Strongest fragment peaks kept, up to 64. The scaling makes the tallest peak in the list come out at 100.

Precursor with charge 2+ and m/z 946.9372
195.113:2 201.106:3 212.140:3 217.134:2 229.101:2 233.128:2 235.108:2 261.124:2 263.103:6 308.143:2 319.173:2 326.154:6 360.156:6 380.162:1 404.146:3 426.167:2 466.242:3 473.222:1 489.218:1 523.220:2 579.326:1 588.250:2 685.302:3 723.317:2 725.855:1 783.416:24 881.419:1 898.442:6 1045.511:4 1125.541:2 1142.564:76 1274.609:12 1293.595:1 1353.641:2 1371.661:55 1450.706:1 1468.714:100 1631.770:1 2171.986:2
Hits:
* FDYPPMPFDGFLFGSR - confident, 99%
Modified residues: none
Formula: C92H121N19O23S
Calculated mass: 1891.8603 Da
Precursor mass error: -0.3 ppm
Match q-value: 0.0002
Source protein: Fatty acid synthase subunit beta (FAS1, P07149)
Measured neutral mass: 1891.860 Da
Stretches of unproven order: F1-D2, P5-M6, G10-F11, G14-R16
Peak annotations:
195.113 2 n/a
201.106 3 n/a
212.140 3 n/a
217.134 2 n/a
229.101 2 n/a
233.128 2 n/a
235.108 2 a2
261.124 2 n/a
263.103 6 b2
308.143 2 n/a
319.173 2 y3
326.154 6 internal-PPM
360.156 6 internal-PFD
380.162 1 n/a
404.146 3 n/a
426.167 2 b3
466.242 3 y4
473.222 1 internal-PMPF
489.218 1 internal-YPPM
523.220 2 b4
579.326 1 y5
588.250 2 internal-PMPFD
685.302 3 internal-PPMPFD
723.317 2 n/a
725.855 1 n/a
783.416 24 y7
881.419 1 y8-NH3
898.442 6 y8
1045.511 4 y9
1125.541 2 y10-NH3
1142.564 76 y10
1274.609 12 n/a
1293.595 1 n/a
1353.641 2 y12-NH3
1371.661 55 n/a
1450.706 1 n/a
1468.714 100 n/a
1631.770 1 n/a
2171.986 2 n/a

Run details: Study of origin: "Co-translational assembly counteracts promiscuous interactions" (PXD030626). Source species: Saccharomyces cerevisiae. Sample details: material: affinity pull-down eluate. The digesting enzyme was trypsin. Analysis was carried out on Orbitrap Fusion Lumos. These are deconvoluted peaks, so an ion of higher charge, the precursor included, can appear at its 1+ m/z.